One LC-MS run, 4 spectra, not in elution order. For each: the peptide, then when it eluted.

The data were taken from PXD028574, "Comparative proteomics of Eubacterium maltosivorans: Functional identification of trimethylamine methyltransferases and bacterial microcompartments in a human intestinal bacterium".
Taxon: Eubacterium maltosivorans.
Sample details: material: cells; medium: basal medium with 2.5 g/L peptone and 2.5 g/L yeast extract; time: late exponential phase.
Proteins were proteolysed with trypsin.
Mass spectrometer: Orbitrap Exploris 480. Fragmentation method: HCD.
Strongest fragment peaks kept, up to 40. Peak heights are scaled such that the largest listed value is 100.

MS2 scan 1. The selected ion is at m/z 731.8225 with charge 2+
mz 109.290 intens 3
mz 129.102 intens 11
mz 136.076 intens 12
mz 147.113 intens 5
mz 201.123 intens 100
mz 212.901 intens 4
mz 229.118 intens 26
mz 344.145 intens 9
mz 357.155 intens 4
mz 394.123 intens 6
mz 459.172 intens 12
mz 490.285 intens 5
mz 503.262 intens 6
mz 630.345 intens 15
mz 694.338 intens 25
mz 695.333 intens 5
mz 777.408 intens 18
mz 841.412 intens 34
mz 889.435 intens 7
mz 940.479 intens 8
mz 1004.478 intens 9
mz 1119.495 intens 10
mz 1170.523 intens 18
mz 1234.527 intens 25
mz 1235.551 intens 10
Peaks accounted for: [(129.102, "y1-H2O"), (136.076, "immonium Y"), (147.113, "y1"), (201.123, "a2"), (229.118, "b2"), (344.145, "b3"), (394.123, "internal DDY"), (459.172, "b4"), (490.285, "y4"), (630.345, "y6-CH4SO"), (694.338, "y6"), (777.408, "y7-CH4SO"), (841.412, "y7"), (940.479, "y8-CH4SO"), (1004.478, "y8"), (1119.495, "y9"), (1170.523, "y10-CH4SO"), (1234.527, "y10")]
Candidates:
1. DIDDYFGM(+15.99)ETLK [99%]
Elution time: 28.5 minutes

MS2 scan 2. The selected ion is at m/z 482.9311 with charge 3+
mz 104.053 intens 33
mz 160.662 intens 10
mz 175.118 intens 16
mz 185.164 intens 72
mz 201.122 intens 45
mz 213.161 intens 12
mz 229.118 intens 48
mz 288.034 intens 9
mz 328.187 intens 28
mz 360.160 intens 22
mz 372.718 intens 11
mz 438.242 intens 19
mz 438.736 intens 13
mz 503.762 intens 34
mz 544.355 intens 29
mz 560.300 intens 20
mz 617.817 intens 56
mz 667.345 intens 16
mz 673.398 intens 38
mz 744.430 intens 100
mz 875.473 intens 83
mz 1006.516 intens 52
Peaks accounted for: [(104.053, "immonium M"), (175.118, "y1"), (185.164, "a2"), (201.122, "internal DL-CO"), (213.161, "b2"), (229.118, "internal DL"), (328.187, "b3"), (360.160, "internal DLM"), (372.718, "y6^2"), (438.242, "y7^2"), (503.762, "y8^2"), (544.355, "y4"), (560.300, "y9^2"), (617.817, "y10^2"), (667.345, "y11^2"), (673.398, "y5"), (744.430, "y6"), (875.473, "y7"), (1006.516, "y8")]
Candidates:
1. IVDLMMAELQKR [99%]
Elution time: 28.9 minutes

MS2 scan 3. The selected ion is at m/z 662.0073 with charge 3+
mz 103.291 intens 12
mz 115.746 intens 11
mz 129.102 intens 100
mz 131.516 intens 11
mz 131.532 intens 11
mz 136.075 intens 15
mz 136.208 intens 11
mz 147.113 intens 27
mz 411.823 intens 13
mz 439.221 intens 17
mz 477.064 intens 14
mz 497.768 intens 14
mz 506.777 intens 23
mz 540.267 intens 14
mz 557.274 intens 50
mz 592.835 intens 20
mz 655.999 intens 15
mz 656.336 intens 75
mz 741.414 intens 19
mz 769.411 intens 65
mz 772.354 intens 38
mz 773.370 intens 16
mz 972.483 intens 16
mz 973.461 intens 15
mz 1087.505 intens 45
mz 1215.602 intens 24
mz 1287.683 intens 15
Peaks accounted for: [(129.102, "y1-H2O"), (136.075, "immonium Y"), (147.113, "y1"), (439.221, "y3"), (497.768, "b9-H2O^2"), (506.777, "b9^2"), (540.267, "y4"), (557.274, "b5"), (655.999, "precursor-H2O^3"), (656.336, "b6"), (769.411, "b7"), (772.354, "y6"), (972.483, "y8"), (1087.505, "y9"), (1215.602, "y10")]
Candidates:
1. RVDGEVLKDTVTMTYEK [99%]
Elution time: 23.2 minutes

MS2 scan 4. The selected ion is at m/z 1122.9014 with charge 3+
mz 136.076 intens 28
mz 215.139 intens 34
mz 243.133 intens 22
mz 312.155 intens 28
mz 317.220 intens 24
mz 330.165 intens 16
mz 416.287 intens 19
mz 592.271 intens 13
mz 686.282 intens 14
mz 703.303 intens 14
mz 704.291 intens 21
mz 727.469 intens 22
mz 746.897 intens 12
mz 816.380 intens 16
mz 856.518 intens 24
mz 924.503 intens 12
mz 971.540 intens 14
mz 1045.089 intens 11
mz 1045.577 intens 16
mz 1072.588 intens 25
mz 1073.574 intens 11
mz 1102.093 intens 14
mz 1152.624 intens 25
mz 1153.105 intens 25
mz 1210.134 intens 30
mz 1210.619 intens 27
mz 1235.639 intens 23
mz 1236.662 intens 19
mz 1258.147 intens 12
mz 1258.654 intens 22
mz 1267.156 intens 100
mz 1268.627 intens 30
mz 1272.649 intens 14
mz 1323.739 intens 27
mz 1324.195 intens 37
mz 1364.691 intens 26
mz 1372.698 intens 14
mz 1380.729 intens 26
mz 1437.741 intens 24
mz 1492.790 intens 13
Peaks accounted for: [(136.076, "immonium Y"), (215.139, "a2"), (243.133, "b2"), (312.155, "b3-H2O"), (317.220, "y3"), (330.165, "b3"), (416.287, "y4"), (703.303, "b6-H2O"), (704.291, "b6-NH3"), (727.469, "y7"), (746.897, "y13^2"), (816.380, "b7-H2O"), (856.518, "y8"), (924.503, "y16^2"), (971.540, "y9"), (1072.588, "y10"), (1102.093, "y20^2"), (1152.624, "y21^2"), (1210.134, "y22^2"), (1235.639, "y11"), (1258.147, "y23-H2O^2"), (1258.654, "y23-NH3^2"), (1267.156, "y23^2"), (1364.691, "y12"), (1380.729, "y25^2"), (1437.741, "y26^2"), (1492.790, "y13")]
Candidates:
1. ELSYNNINDTNGALEILKEYTDEPTIVAVK [99%]
Elution time: 43.2 minutes